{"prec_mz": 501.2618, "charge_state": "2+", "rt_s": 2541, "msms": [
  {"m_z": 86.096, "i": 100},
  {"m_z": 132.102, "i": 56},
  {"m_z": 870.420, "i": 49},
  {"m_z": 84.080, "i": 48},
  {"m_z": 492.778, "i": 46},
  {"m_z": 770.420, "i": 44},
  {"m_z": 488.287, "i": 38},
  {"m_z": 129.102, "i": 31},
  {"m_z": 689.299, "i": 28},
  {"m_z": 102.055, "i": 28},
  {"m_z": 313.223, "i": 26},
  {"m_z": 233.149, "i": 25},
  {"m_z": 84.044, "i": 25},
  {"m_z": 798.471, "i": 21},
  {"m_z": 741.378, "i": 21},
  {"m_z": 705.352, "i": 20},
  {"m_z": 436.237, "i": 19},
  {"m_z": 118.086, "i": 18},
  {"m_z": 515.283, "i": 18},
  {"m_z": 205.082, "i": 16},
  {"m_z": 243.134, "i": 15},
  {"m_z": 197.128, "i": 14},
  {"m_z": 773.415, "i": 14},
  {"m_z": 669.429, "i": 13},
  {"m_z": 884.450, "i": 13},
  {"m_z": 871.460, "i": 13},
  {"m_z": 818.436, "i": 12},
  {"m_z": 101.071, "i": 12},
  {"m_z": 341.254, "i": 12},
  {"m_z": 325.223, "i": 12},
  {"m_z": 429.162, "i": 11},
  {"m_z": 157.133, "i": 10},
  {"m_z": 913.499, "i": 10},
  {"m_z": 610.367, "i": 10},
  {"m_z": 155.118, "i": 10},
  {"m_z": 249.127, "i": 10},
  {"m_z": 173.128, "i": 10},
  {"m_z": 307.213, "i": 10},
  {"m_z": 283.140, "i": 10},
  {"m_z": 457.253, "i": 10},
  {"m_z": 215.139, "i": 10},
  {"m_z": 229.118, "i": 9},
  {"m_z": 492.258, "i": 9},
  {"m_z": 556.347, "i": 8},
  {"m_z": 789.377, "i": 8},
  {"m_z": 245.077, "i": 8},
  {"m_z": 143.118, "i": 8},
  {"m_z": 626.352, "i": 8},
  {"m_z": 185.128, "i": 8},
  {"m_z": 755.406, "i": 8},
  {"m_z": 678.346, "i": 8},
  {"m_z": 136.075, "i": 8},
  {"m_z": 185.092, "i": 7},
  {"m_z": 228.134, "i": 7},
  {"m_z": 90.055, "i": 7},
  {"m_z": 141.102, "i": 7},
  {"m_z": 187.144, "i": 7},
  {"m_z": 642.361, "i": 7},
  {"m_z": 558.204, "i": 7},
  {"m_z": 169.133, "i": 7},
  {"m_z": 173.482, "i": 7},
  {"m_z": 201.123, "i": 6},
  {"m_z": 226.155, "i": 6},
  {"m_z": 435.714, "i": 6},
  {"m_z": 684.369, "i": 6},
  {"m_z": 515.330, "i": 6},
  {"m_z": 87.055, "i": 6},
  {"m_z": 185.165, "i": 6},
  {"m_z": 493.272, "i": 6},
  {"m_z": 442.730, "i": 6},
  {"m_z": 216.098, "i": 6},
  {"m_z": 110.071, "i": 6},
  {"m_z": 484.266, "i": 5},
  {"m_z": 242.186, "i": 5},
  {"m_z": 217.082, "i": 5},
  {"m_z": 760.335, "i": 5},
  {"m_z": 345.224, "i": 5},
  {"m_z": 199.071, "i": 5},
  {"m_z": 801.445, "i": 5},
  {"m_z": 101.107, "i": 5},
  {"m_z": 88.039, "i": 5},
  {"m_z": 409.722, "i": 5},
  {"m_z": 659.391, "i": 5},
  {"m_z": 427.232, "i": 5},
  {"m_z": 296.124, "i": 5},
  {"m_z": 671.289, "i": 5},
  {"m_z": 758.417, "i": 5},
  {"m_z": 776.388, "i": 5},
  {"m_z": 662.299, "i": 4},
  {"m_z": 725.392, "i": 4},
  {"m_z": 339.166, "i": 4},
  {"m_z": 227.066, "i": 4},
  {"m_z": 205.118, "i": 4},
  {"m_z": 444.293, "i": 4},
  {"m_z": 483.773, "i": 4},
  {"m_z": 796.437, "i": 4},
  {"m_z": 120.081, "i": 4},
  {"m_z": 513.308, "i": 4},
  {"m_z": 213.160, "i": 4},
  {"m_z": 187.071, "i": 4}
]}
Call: KLAPSEDEL (99%)
Monoisotopic mass: 1000.5077 Da; Precursor mass error: +1.4 ppm; Intensity explained: 38%; Bonds covered: 5 of 8; Order not fixed by the main ion series: K1-L2, P4-E6
Ions assigned: Imm-E-H2O 84.044, Imm-K-NH3 84.080, Imm-L/I 86.096, Imm-D 88.039, a1 101.107, Imm-E 102.055, y1 132.102, b4-NH3²⁺ 197.128, b2 242.186, y2-H2O 243.134, b3 313.223, internal PSED 429.162, b8²⁺ 435.714, p-H2O²⁺ 492.258, internal PSEDE 558.204, b6 626.352, y6-H2O 671.289, y6 689.299, b7 741.378, y7 760.335, b8 870.420
Looks chimeric with: KLVSQIEDA/2 at m/z 501.78, with y1 90.055, y2 205.082, b3 341.254, b5 556.347, y6 662.299, b6 669.429, b7 798.471, b8 913.499

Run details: Organism(s): Homo sapiens. Recorded for this sample: run type: fraction series; strain: SK-N-MC expressing HLA-A*02:01; material: cells; health: Ewing sarcoma; treatment: interferon gamma; dose: 100 IU/mL; time: 24 h; extract: HLA class I peptides (bb7.2 immunoprecipitation); fraction: 4. Note that the peptides were measured with no protease digestion. Recorded with HCD fragmentation (instrument: Orbitrap Fusion).